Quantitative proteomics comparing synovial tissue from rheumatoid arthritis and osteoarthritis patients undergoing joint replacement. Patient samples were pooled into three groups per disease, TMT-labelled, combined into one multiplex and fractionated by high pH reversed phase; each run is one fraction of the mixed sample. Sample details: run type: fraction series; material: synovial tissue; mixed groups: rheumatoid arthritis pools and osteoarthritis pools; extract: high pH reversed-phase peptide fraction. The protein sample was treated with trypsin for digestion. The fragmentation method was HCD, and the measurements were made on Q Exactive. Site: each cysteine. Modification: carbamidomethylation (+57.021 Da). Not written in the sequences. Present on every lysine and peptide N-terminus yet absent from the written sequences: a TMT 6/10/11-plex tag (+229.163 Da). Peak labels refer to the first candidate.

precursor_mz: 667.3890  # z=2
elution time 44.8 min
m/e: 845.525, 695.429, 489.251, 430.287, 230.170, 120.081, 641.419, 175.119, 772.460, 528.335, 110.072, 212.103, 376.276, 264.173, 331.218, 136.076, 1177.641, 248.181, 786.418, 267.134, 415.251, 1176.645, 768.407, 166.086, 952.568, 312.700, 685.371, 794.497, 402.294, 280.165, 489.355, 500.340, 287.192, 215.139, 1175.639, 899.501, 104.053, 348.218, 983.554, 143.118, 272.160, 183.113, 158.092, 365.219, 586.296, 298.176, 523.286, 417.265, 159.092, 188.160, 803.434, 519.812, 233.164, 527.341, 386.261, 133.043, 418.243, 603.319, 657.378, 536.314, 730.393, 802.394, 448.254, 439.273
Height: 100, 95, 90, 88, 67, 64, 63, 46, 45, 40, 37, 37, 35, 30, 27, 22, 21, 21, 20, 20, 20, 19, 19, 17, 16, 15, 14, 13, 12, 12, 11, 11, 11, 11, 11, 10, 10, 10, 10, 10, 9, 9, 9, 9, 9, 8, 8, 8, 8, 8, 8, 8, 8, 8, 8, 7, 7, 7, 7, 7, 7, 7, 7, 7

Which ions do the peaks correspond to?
{"Imm-F": 120.081, "y1-17": 158.092, "y1": 175.119, "whole tag": 230.170, "internal-PVT-18": 280.165, "b1": 287.192, "internal-PVT": 298.176, "y3-17": 418.243, "b3": 489.251, "a5": 657.378, "b5": 685.371, "b6-18": 768.407, "b6": 786.418, "y7": 845.525, "b7": 899.501}

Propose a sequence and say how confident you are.
GSDPVTIFLR
How sure: confident
Other possibilities: n/a